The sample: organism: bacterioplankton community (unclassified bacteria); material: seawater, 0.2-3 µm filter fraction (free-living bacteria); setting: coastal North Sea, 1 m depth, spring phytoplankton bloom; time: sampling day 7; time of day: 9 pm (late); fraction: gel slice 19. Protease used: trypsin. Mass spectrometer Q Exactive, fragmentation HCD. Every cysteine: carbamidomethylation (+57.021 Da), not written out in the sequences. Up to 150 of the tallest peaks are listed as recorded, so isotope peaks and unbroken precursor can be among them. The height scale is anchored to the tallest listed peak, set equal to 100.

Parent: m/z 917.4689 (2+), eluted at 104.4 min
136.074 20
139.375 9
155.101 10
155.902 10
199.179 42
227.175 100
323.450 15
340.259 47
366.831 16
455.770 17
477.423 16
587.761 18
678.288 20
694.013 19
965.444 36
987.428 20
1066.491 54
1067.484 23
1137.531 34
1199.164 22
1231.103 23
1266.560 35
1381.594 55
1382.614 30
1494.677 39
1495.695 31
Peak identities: 678.288 y6 | 965.444 y9 +SSL | 1066.491 y10 +T | 1137.531 y11 +A | 1266.560 y12 +E | 1381.594 y13 +D | 1494.677 y14 +L | 227.175 b2 +IL | 340.259 b3 +L | 199.179 a2
Possible peptides:
1. ILLLDEATSSLDAESEK - confident
PTMs: none
Monoisotopic mass: 1832.9255 Da
Explained intensity: 61%
Bond coverage: 8 of 16
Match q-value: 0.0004
Observed mass: 1832.923 Da
Residues the ladder does not order: S9-L11, D12-K17